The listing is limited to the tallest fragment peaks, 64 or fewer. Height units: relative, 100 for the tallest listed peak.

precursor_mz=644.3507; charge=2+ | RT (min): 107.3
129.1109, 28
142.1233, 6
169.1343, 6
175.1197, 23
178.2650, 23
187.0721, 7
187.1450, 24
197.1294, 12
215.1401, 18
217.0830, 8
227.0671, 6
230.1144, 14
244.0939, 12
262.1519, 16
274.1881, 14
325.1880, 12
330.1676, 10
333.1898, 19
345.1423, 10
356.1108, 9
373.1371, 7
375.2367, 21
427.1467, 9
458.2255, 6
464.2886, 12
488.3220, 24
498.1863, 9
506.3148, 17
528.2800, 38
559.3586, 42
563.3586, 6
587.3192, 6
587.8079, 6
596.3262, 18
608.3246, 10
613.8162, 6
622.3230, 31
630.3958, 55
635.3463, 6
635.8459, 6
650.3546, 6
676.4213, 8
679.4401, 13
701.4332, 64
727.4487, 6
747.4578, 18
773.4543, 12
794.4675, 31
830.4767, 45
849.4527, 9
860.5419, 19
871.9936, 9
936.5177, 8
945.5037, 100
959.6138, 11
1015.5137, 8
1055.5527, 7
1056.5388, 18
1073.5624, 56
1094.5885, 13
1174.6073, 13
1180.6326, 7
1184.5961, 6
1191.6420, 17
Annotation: {"y1+": 175.1197, "y2+": 262.1519, "y3+": 375.2367, "y4+": 488.3220, "y5+": 559.3586, "y6+": 630.3958, "y7+": 701.4332, "y8+": 830.4767, "y9+": 945.5037, "y10+": 1073.5624, "y11+": 1174.6073, "y11++": 587.8079, "b2+": 215.1401, "b4+": 458.2255, "y10-H2O+": 1055.5527, "y10-NH3+": 1056.5388, "y10-H2O++": 528.2800, "b2-H2O+": 197.1294, "b3-H2O+": 325.1880, "a2+": 187.1450, "p-H2O++": 635.3463, "internal TQ": 230.1144, "internal QD": 244.0939, "internal TQD": 345.1423, "internal QDE": 373.1371, "p-H2O++ iso1": 635.8459}
Proposed sequence: LTQDEAAALLSR 99%
Modifications: none | Calculated mass: 1286.6830 Da | Precursor mass error: +3.0 ppm | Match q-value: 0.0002 | Taxon: Rhizobium etli | Measured neutral mass: 1286.687 Da

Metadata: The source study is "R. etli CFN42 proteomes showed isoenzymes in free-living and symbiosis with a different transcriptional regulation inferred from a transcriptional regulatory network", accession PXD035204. The analysed material came from Rhizobium etli CFN 42. Experimental condition: strain: CFN42; material: bacteroids from root nodules; setting: symbiosis with Phaseolus vulgaris; time: 18 days post-inoculation. Digested with trypsin. Mass spectrometer LTQ, fragmentation HCD.